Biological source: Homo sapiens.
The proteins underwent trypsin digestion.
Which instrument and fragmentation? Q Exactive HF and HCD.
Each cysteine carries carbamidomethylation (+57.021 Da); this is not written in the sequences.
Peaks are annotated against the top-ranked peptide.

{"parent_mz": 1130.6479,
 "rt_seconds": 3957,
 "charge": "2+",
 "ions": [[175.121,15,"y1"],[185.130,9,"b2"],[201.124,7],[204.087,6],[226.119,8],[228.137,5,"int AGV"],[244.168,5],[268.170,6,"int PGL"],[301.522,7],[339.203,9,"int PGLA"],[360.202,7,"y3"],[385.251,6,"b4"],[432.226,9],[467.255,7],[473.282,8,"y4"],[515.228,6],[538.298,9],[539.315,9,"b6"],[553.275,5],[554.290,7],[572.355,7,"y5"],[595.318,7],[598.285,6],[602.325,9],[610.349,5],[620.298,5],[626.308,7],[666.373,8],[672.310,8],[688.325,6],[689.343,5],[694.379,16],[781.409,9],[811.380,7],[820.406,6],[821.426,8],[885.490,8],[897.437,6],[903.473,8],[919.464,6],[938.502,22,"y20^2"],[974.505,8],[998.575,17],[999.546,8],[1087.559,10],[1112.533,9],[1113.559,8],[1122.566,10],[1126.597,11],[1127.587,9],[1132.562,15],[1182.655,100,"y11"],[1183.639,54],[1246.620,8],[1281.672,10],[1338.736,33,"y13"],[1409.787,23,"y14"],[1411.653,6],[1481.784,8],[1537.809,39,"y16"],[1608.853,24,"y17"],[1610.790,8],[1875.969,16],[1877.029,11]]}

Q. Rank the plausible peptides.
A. ALLSPGLAGAAGVPAEEAIVLANR (confidence 0.99)

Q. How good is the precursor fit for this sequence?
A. The m/z should be 1130.6366 in theory, so the error is +10.0 ppm.

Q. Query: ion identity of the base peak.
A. The m/z 1182.655 peak is y11, meaning the last 11 residues (PAEEAIVLANR), charge 1+.

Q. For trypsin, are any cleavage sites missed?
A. No.